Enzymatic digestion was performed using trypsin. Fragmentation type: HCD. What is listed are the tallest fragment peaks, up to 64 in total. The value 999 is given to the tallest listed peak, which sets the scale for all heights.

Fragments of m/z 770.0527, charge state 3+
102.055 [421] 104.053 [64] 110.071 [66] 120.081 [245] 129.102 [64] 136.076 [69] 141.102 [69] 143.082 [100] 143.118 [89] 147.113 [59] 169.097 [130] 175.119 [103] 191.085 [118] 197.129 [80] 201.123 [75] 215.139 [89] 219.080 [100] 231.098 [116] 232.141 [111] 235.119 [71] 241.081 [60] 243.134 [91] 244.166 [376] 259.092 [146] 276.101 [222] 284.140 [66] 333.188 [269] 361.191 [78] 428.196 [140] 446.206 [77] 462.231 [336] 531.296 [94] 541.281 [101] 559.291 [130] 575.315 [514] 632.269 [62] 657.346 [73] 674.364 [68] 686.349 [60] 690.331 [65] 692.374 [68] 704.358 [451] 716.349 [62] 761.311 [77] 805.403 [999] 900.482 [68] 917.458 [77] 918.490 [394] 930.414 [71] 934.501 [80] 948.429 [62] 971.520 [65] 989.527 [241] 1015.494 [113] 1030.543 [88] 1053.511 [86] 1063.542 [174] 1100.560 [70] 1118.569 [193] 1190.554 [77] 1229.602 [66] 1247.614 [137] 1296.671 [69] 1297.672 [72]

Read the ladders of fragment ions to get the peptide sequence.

The precursor m/z of 770.0527 at charge 3+ translates to a neutral mass of 2307.136 Da.

Stepping through the y ions from the C-terminus, beginning from water plus a proton (19.018):
y1 175.119: +156.101 = R
y2 232.141: +57.022 = G
y3 333.188: +101.047 = T
y4 462.231: +129.043 = E
y5 575.315: +113.084 = L/I
y6 704.358: +129.043 = E
y7 805.403: +101.045 = T
y8 918.490: +113.087 = L/I
y9 989.527: +71.037 = A
y10 1118.569: +129.042 = E
y11 1247.614: +129.045 = E
Step from the last y ion to MH+: 1060.53 = residues left unassigned

Reading the b ions from the N-terminus, with a proton (1.007) as the start:
b2 219.080: +218.073 = a gap (could be A + M(+15.99), or M + S, in either order)
b3 276.101: +57.021 = G
b5 446.206: +170.105 = a gap (could be A + V, or G + L/I, in either order)
b6 559.291: +113.085 = L/I
b7 690.331: +131.040 = M
b ion 948.429: +258.098 = a gap consistent with E + E
b ion 1190.554: +242.125 = a gap (could be E + L/I, or K + N, in either order)

Across the two ladders, b 948.429 to the complement of y 1247.614: 113.11 = L/I

From these steps alone: {218.073}G{170.105}LM{258.098}LEEALTELETGR. Each L may be isoleucine.

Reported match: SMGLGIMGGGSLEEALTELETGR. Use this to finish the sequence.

SM weighs 218.073, for the gap of 218.073.
LG weighs 170.106, for the gap of 170.105.
GGGS weighs 258.096, for the gap of 258.098.
The peptide's calculated mass is 2307.109 Da.

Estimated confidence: 0.90
Assignments:
imm(E)	102.06
imm(M)	104.05
y1	175.12
a2	191.09
internal-LT-H2O	197.13
internal-SL	201.12
internal-LT	215.14
b2	219.08
internal-TE	231.10
y2	232.14
internal-EE-H2O	241.08
internal-LE	243.13
internal-EE	259.09
b3	276.10
y3	333.19
b5-H2O	428.20
b5	446.21
y4	462.23
a6	531.30
b6-H2O	541.28
b6	559.29
y5	575.32
y6-H2O	686.35
b7	690.33
y6	704.36
y7	805.40
y8-H2O	900.48
y8	918.49
b11-H2O	930.41
b11	948.43
y9-H2O	971.52
y9	989.53
y10-H2O	1100.56
y10	1118.57
b13	1190.55
y11-H2O	1229.60
y11	1247.61